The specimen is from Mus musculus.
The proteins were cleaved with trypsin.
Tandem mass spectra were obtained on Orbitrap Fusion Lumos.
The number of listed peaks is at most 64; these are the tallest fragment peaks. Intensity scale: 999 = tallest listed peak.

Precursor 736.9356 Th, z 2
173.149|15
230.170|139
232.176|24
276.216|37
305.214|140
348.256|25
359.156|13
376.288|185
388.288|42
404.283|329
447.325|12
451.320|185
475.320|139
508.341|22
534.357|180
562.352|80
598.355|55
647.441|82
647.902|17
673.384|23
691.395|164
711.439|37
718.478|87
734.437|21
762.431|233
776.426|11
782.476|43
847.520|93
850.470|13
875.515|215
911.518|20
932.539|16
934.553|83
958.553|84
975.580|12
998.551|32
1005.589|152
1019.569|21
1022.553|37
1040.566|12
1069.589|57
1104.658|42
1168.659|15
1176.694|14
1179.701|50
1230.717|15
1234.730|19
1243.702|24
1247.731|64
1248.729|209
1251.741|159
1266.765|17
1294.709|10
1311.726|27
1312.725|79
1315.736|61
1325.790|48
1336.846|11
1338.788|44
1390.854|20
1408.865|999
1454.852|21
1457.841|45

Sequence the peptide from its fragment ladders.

The precursor m/z of 736.9356 at charge 2+ translates to a neutral mass of 1471.857 Da.

y ladder (C-terminus first), start = water + proton (19.018):
y1 451.320: +432.302 = K(+304.21)
y2 598.355: +147.035 = M(+15.99)
y3 711.439: +113.084 = L/I
y4 782.476: +71.037 = A
y5 911.518: +129.042 = E
y6 998.551: +87.033 = S
y7 1069.589: +71.038 = A
From: last y ion; to: whole peptide (MH+); difference: 403.27 = V with the terminal +304.21

b series, N-terminal end first, starting from the mass of a proton (1.007):
b1 404.283: +403.276 = V with the terminal +304.21
b2 475.320: +71.037 = A
b3 562.352: +87.032 = S
b4 691.395: +129.043 = E
b5 762.431: +71.036 = A
b6 875.515: +113.084 = L/I
b7 1022.553: +147.038 = M(+15.99)
MH+ less water exceeds the last b ion by 432.30, corresponding to K(+304.21)

We match the spectrum to (+304.21)-VASEALM(+15.99)K(+304.21), calculated mass 1471.857 Da. Caveat: nothing in these steps tells L from I.

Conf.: 99%
Ion assignments:
305.214,intact tag
359.156,internal ASEA
376.288,a1
404.283,b1
447.325,a2
451.320,y1
475.320,b2
534.357,a3
562.352,b3
598.355,y2
647.441,y3-CH4SO
673.384,b4-H2O
691.395,b4
711.439,y3
718.478,y4-CH4SO
734.437,a5
762.431,b5
782.476,y4
847.520,a6
875.515,b6
911.518,y5
934.553,y6-CH4SO
958.553,b7-CH4SO
998.551,y6
1005.589,y7-CH4SO
1022.553,b7
1069.589,y7